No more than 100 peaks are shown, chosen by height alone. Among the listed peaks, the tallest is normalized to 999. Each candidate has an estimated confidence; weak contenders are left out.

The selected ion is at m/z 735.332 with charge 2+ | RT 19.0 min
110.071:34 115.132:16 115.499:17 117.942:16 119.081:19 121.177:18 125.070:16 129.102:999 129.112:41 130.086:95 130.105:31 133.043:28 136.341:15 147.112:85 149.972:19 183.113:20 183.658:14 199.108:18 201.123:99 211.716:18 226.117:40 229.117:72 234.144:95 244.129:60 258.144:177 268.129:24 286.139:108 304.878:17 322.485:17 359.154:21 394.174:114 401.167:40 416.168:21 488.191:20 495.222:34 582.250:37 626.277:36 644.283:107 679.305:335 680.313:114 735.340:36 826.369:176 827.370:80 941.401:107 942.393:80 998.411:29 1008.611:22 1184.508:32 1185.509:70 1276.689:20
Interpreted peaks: 147.11 [y1 +K]; 234.14 [y2 +S]; 394.17 [y3 +C[Carbamidomethyl]]; 495.22 [y4 +T]; 582.25 [y5 +S]; 679.31 [y6 +P]; 826.37 [y7 +F]; 941.40 [y8 +D]; 1184.51 [y10 +DK]; 286.14 [b2 +[Carbamidomethyl]-VE]; 401.17 [b3 +D]; 644.28 [b5 +KD]; 130.09 [y1-17]; 268.13 [b2-18]; 626.28 [b5-18]; 129.10 [a1]; 258.14 [a2]; 244.13 [internal DK]; 359.15 [internal DKD]; 133.04 [imm. C(cam)]; 130.11 [a1 isotope]; 680.31 [y6 isotope]; 827.37 [y7 isotope]
Candidate: [Carbamidomethyl]-VEDKDFPSTC[Carbamidomethyl]SK 70%

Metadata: This sample is of Homo sapiens origin. Peptides were produced with trypsin as the protease. Spectra were acquired by HCD fragmentation; the instrument was Q Exactive.